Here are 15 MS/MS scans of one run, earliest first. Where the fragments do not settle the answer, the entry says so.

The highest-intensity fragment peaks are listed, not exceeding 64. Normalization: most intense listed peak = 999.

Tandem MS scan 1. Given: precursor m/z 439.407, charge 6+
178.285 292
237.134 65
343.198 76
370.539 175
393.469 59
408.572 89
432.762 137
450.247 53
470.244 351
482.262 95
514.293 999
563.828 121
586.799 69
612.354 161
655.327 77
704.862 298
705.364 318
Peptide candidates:
1) VHMAHITHPLVGDPVYGGRPRPPK | 60%
Assignments: [(237.134, "b(2)"), (343.198, "y(9)+++"), (408.572, "y(11)+++"), (432.762, "y(8)++"), (470.244, "b(13)+++"), (482.262, "int PLVGD"), (514.293, "y(9)++"), (563.828, "y(10)++"), (612.354, "y(11)++"), (704.862, "b(13)++"), (705.364, "b(13)++ M+1")]

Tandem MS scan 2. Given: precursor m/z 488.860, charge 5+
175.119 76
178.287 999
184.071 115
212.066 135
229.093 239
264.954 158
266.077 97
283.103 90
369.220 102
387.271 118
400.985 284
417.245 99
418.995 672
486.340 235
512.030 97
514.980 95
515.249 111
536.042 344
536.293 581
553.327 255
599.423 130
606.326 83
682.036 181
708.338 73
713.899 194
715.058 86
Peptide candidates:
1) NNAPGGLMMKPSHPSGHQLVVIR | 90%
Theoretical neutral mass: 2439.2627 Da
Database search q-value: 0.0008
Protein: Uncharacterized protein YqeB (yqeB, Q46808)
Residues the ladder does not order: A3-P4, G5-L7, M8-K10, P11-H13, P14-Q18, V21-I22
Assignments: [(175.119, "y(1)"), (212.066, "b(2)-NH3"), (229.093, "b(2)"), (283.103, "b(3)-NH3"), (369.220, "y(10)+++"), (387.271, "y(3)"), (486.340, "y(4)"), (553.327, "y(10)++"), (599.423, "y(5)"), (606.326, "y(16)+++"), (682.036, "y(19)+++"), (708.338, "b(14)-NH3++"), (713.899, "y(13)++")]

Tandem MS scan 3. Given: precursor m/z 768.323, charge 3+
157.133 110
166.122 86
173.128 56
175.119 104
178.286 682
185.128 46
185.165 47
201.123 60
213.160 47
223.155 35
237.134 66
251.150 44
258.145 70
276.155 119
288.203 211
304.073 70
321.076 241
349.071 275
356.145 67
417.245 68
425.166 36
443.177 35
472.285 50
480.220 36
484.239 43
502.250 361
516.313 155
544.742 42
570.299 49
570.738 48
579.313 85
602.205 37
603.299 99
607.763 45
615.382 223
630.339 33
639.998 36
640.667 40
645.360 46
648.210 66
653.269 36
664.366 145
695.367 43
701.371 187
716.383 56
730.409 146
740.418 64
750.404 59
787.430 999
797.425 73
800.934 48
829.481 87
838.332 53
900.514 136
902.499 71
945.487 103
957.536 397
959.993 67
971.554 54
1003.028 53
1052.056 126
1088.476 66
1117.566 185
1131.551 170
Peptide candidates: unassigned

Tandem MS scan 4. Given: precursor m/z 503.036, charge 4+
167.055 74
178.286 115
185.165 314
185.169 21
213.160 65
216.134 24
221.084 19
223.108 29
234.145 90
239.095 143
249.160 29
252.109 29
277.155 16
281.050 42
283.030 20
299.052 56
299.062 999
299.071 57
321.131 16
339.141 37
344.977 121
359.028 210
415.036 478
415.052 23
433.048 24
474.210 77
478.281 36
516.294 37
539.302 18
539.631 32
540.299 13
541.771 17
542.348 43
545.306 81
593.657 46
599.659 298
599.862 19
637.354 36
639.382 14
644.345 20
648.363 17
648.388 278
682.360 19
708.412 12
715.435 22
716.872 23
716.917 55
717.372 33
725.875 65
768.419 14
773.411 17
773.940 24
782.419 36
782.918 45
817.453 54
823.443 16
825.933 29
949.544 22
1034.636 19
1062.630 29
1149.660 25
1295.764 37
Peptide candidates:
1) VIYSNHPDLVRPIASISK | 99%
Theoretical neutral mass: 2008.1106 Da
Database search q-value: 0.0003
Protein: D-alanyl-D-alanine endopeptidase (pbpG, P0AFI5)
Residues the ladder does not order: L9-R11, P12-I16, S17-K18
Assignments: [(185.165, "a(2)"), (213.160, "b(2)"), (216.134, "y(2)-H2O"), (234.145, "y(2)"), (321.131, "int SNH-H2O"), (339.141, "int SNH"), (478.281, "y(13)+++"), (516.294, "y(14)+++"), (542.348, "y(10)++"), (545.306, "y(15)+++"), (599.659, "y(16)+++"), (599.862, "y(11)++"), (637.354, "y(17)+++"), (639.382, "y(12)-H2O++"), (648.388, "y(12)++"), (715.435, "y(7)"), (716.917, "y(13)++"), (773.940, "y(14)++"), (817.453, "y(15)++"), (823.443, "b(15)-NH3++"), (1295.764, "y(12)")]

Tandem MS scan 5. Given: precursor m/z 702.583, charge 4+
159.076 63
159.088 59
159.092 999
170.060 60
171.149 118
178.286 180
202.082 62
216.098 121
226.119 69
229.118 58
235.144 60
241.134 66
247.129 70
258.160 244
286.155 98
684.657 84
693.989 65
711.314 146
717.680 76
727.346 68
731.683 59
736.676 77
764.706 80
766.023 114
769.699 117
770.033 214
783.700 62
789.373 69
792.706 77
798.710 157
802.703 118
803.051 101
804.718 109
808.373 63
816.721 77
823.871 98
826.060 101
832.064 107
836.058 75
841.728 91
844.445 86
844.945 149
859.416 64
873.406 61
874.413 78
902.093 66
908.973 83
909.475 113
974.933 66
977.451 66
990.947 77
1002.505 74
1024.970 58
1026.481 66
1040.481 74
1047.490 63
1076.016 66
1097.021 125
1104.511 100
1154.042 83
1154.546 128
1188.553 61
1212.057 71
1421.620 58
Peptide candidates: unidentified

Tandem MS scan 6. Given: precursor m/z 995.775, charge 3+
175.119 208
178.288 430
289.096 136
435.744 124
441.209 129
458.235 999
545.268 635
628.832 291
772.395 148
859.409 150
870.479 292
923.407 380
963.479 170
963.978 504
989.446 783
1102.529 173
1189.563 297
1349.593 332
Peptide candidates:
1) KWDM[+15.9949]QFAPSIC[+57.0215]QQC[+57.0215]SIGC[+57.0215]NISPGER | 90%
Theoretical neutral mass: 2984.3038 Da
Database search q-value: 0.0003
Protein: NADH-quinone oxidoreductase subunit G (nuoG, Q8XCX2)
Residues the ladder does not order: K1-A7, P8-Q13, G17-C18, N19-I20, P22-E24
Assignments: [(175.119, "y(1)"), (289.096, "int C[+57.0215]Q"), (441.209, "y(4)-NH3"), (458.235, "y(4)"), (545.268, "y(5)"), (772.395, "y(7)"), (859.409, "b(7)-CH4SO"), (923.407, "b(7)"), (989.446, "y(9)"), (1102.529, "y(10)"), (1189.563, "y(11)"), (1349.593, "y(12)")]

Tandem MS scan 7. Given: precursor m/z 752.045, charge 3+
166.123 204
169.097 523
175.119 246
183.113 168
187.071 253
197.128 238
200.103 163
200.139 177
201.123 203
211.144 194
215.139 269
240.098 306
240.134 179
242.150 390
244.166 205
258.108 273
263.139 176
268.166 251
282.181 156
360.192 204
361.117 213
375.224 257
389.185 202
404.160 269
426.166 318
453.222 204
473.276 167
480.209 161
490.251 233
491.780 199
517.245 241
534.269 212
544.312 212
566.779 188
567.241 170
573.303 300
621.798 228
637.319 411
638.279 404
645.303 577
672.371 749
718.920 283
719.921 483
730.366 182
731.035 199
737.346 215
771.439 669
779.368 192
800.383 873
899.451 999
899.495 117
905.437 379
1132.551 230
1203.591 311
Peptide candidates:
1) LQM[+15.9949]QQLQQNNIVYFDLDK | 99%
Theoretical neutral mass: 2253.1100 Da
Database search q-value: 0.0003
Protein: Peptidoglycan-associated lipoprotein (pal, P0A913)
Residues the ladder does not order: L1-Q2, L6-I11, L16-K18
Assignments: [(242.150, "b(2)"), (375.224, "y(3)"), (389.185, "b(3)"), (404.160, "int QM[+15.9949]Q"), (426.166, "int YFD"), (490.251, "y(4)"), (517.245, "b(4)"), (637.319, "y(5)"), (645.303, "b(5)"), (800.383, "y(6)"), (899.451, "y(7)")]

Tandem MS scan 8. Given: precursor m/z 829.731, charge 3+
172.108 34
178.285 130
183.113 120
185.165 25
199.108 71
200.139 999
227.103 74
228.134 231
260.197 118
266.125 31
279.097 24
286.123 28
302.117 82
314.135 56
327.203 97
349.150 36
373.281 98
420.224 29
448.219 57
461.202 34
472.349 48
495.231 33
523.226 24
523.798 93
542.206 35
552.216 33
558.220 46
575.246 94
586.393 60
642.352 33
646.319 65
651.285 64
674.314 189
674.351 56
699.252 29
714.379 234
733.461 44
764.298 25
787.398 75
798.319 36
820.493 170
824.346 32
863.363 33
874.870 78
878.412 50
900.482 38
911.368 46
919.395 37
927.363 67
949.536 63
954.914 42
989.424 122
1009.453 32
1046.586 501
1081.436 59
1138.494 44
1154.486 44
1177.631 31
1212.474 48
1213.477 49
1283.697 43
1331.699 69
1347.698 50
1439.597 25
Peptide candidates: not identified

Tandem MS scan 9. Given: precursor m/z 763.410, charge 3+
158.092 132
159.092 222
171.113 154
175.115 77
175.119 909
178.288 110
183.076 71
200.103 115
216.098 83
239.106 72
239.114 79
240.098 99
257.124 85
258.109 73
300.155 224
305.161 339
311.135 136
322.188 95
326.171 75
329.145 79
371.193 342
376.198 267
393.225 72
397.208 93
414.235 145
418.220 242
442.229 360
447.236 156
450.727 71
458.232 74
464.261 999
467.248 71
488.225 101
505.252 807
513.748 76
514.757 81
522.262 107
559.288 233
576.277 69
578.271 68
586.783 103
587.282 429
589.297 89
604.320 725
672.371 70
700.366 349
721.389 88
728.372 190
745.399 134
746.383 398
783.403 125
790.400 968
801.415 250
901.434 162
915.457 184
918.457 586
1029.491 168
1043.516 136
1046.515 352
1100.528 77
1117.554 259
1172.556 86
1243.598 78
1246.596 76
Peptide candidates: unidentified

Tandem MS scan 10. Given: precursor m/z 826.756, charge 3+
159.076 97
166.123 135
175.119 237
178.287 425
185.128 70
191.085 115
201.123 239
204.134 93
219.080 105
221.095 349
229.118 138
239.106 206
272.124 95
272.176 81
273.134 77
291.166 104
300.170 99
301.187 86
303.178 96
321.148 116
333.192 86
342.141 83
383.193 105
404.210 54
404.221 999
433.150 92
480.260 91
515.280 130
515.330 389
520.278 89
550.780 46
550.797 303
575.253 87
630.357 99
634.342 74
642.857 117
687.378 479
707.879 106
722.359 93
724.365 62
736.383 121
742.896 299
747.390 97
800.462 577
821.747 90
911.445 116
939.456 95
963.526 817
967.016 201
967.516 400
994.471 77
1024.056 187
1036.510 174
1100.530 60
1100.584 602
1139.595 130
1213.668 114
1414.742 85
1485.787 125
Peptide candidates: unknown

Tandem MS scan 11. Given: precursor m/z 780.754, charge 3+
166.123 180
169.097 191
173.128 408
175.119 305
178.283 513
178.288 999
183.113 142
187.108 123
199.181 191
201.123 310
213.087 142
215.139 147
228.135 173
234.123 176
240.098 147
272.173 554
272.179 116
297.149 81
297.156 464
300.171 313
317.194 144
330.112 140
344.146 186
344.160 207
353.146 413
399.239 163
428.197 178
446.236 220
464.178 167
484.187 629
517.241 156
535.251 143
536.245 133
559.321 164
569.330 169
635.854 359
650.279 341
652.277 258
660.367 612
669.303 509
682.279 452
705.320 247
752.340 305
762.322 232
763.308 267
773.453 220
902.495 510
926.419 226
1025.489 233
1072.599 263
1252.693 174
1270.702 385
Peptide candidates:
1) WLVVDEVTQPTK[+42.0106]EITLEAAR | 99%
Theoretical neutral mass: 2339.2373 Da
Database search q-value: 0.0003
Protein: Transcription termination/antitermination protein NusA (nusA, P0AFF8)
Residues the ladder does not order: W1-L2, V4-Q9, P10-T11
Assignments: [(175.119, "y(1)"), (272.173, "a(2)"), (300.171, "b(2)"), (317.194, "y(3)"), (344.146, "int VDE"), (399.239, "b(3)"), (446.236, "y(4)"), (559.321, "y(5)"), (635.854, "y(11)++"), (660.367, "y(6)"), (773.453, "y(7)"), (902.495, "y(8)"), (1072.599, "y(9)"), (1252.693, "y(11)-H2O"), (1270.702, "y(11)")]

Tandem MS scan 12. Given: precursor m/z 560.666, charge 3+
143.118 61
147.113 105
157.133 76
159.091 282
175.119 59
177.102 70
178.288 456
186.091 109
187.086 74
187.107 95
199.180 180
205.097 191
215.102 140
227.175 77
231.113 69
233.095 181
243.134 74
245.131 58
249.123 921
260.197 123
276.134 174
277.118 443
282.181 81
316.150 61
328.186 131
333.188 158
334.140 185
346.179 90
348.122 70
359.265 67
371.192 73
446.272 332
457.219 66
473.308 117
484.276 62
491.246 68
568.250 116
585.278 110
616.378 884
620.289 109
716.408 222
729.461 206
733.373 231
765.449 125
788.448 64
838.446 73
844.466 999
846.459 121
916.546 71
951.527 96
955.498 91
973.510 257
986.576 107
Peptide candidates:
1) LIEQPIAWLGLLASR | 99%
Theoretical neutral mass: 1678.9770 Da
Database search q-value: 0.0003
Protein: Uncharacterized protein YqeB (yqeB, Q46808)
Residues the ladder does not order: E3-Q4, P5-I6, G10-L11, A13-S14
Assignments: [(159.091, "imm. W"), (175.119, "y(1)"), (199.180, "a(2)"), (227.175, "b(2)"), (282.181, "int PIA"), (333.188, "y(3)"), (371.192, "int IEQ"), (446.272, "y(4)"), (484.276, "b(4)"), (616.378, "y(6)"), (729.461, "y(7)"), (765.449, "b(7)"), (951.527, "b(8)"), (986.576, "y(9)")]

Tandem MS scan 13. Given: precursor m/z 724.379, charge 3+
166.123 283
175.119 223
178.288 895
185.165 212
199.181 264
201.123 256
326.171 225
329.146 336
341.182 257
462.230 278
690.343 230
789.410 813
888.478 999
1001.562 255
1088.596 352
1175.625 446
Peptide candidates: no reliable match

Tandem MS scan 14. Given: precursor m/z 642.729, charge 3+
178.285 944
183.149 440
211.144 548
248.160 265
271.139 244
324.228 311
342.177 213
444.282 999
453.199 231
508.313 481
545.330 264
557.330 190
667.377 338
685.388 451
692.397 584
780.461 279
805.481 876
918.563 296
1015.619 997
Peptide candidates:
1) QSTIALALLPLLFTPVTK | 90%
Theoretical neutral mass: 1925.1601 Da
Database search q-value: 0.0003
Protein: Alkaline phosphatase (phoA, P00634)
Residues the ladder does not order: Q1-A7, P15-V16, T17-K18
Assignments: [(183.149, "int LP-CO"), (211.144, "int LP"), (248.160, "y(2)"), (324.228, "int LLP"), (444.282, "y(4)"), (508.313, "y(9)++"), (545.330, "y(5)"), (667.377, "b(7)-H2O"), (685.388, "b(7)"), (692.397, "y(6)"), (780.461, "b(8)-H2O"), (805.481, "y(7)"), (918.563, "y(8)"), (1015.619, "y(9)")]

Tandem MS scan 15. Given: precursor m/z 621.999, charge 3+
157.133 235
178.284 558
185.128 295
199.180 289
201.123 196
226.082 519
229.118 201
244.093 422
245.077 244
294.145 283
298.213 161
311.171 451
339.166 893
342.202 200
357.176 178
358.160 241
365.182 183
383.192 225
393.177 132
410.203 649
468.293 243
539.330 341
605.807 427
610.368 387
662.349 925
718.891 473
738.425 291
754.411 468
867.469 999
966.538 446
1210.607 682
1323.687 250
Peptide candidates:
1) ENLALLDEVEQAAHALK | 99%
Theoretical neutral mass: 1862.9738 Da
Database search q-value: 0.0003
Protein: UPF0231 protein YacL (yacL, P0A8E6)
Residues the ladder does not order: E1-N2, D7-E8, H14-K17
Assignments: [(157.133, "int LA-CO"), (185.128, "int LA"), (201.123, "int LD-CO"), (226.082, "b(2)-H2O"), (229.118, "int LD"), (244.093, "b(2)"), (245.077, "int DE"), (298.213, "int LAL"), (339.166, "b(3)-H2O"), (342.202, "int LLD"), (357.176, "b(3)"), (358.160, "int LDE"), (410.203, "b(4)-H2O"), (468.293, "y(4)"), (539.330, "y(5)"), (605.807, "y(11)++"), (610.368, "y(6)"), (662.349, "y(12)++"), (718.891, "y(13)++"), (738.425, "y(7)"), (754.411, "y(14)++"), (867.469, "y(8)"), (966.538, "y(9)"), (1210.607, "y(11)"), (1323.687, "y(12)")]

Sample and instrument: Derived from Escherichia coli. Experimental condition: run type: fraction series; strain: K12; material: affinity pull-down eluate from cell lysate; genotype: SPA-tagged yacL; treatment: anti-FLAG pull-down, bait YacL; extract: sulfo-SDA crosslinked tryptic peptides, peptide size exclusion fraction; fraction: SEC fraction 08. The peptides come from proteins digested with trypsin. For these measurements the instrument was Orbitrap Fusion Lumos.